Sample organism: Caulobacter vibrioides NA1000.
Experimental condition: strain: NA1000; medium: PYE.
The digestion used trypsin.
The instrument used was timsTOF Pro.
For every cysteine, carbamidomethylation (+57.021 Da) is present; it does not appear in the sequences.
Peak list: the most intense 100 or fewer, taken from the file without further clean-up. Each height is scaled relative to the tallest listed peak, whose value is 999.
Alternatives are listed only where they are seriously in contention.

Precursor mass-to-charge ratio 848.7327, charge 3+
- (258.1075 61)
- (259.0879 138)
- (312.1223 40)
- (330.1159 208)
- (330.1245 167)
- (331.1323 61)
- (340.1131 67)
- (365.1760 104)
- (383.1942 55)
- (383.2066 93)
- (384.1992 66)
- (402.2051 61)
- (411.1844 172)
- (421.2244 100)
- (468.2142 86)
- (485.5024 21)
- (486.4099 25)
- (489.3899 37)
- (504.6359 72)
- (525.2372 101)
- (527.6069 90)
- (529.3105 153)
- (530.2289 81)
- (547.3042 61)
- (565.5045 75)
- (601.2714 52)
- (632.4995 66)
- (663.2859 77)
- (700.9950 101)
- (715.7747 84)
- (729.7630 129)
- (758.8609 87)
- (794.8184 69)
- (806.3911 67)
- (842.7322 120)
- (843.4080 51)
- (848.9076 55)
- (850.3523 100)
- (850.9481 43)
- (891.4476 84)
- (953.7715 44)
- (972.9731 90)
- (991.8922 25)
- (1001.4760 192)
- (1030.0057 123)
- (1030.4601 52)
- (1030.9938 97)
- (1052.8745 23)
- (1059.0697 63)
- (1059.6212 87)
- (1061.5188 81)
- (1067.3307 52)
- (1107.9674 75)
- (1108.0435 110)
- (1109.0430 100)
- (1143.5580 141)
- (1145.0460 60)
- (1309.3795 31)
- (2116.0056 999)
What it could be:
- EEAVGGGYLTNEEFEQYVRPEK	probable
Formula: C112H166N28O40; Explained intensity: 50%; Cleavages seen: 8 of 21; Protein's organism: Caulobacter vibrioides; Neutral mass: 2543.176 Da
Identified fragments: 258.1075 internal-EQ | 259.0879 b2 | 312.1223 b3-H2O | 330.1245 b3 | 383.2066 internal-RPE | 411.1844 b4-H2O | 468.2142 b5-H2O | 525.2372 b6-H2O | 529.3105 y4 | 547.3042 internal-QYVR | 842.7322 prec-H2O 3+ | 891.4476 y14 2+ | 972.9731 y15 2+ | 1001.4760 y16 2+ | 1030.0057 y17 2+ | 1108.0435 y19 2+ | 1143.5580 y20 2+ | 2116.0056 y18